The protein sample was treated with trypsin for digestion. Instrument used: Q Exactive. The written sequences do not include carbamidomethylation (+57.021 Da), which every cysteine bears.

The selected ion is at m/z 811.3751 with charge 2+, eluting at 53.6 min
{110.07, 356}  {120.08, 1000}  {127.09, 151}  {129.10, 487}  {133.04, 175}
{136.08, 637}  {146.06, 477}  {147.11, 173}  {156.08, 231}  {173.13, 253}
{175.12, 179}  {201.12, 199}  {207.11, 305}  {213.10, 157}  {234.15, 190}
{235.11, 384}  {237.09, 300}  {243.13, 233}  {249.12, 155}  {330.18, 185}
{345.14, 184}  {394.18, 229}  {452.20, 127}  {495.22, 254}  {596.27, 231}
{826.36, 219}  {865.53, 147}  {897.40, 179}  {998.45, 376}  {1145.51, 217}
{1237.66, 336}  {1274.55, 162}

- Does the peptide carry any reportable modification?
  No modifications to list.

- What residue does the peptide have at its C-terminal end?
  It is lysine (K).

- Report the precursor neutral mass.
  1620.736 Da; that is (m/z − 1.00728) times 2.

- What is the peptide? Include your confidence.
  FSIEFTATETTCSK
Posterior probability: 0.99

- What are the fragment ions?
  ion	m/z
imm F	120.08
y1-H2O	129.10
imm C(cam)	133.04
y1	147.11
internal SI-CO	173.13
internal SI	201.12
a2	207.11
y2	234.15
b2	235.11
internal IE	243.13
internal FT	249.12
b3-H2O	330.18
y3	394.18
y4	495.22
y5	596.27
y7	826.36
y8	897.40
y9	998.45
y10	1145.51
y11	1274.55